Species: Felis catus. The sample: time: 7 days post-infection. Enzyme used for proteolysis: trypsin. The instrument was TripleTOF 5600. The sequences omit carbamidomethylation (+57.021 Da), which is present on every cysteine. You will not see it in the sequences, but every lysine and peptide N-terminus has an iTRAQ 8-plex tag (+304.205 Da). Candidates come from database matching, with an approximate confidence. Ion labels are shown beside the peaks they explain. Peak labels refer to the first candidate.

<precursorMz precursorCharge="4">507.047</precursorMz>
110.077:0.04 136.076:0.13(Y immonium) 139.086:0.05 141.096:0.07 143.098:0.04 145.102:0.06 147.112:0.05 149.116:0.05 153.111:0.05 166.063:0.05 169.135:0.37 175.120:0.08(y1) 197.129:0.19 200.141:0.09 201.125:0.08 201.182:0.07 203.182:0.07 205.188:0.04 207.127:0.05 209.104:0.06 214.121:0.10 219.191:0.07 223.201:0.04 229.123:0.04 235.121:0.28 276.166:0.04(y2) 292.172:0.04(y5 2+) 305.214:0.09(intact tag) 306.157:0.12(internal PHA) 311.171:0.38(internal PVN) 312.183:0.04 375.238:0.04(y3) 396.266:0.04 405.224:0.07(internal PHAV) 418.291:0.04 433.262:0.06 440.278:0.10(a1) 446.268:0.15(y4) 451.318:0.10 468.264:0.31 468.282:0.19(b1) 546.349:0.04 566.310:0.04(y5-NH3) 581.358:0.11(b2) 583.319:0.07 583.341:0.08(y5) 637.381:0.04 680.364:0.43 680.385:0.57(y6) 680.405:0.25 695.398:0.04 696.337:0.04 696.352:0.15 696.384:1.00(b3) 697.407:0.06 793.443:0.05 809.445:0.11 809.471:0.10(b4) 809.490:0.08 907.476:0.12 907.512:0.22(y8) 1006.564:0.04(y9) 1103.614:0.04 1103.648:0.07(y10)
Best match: YIDLIPVNLPHAVTR
Reliability: 99%
Next best: -
Monoisotopic mass: 2024.1726 Da
Share of listed intensity explained: 47%
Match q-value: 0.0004